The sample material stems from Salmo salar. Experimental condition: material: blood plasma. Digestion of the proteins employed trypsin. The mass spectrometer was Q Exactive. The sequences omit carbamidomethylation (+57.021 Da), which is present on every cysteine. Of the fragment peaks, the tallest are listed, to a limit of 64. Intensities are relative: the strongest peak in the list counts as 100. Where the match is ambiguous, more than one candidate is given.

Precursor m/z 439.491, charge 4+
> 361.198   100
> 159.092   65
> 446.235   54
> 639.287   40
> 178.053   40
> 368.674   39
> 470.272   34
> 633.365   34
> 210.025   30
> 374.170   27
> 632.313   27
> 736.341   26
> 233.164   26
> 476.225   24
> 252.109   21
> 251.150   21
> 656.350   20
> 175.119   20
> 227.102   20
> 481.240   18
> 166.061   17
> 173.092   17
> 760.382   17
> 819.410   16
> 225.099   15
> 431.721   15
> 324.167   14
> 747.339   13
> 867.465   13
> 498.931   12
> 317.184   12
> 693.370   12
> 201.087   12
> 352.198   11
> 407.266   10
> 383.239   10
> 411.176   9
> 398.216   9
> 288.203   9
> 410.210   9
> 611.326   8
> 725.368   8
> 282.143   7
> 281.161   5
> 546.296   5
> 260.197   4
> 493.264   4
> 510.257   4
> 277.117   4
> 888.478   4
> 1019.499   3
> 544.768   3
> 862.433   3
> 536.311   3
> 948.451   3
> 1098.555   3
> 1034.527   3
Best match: FLHNTFKPHPEFLK
Estimated probability: 0.90
Modified residues: none | Chemical formula: C86H123N21O19 | Monoisotopic mass: 1753.9304 Da | Bond coverage: 9 of 13 | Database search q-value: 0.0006 | Organism: Salmo salar | Specificity: one end was not made by the enzyme
Peak annotations:
y2	260.197
y3	407.266
y4	536.311
y5	633.365
y5(2+)	317.184
y7	867.465
y12(3+)	498.931
b3	398.216
b6	760.382
b7	888.478
b8(2+)	493.264
a2	233.164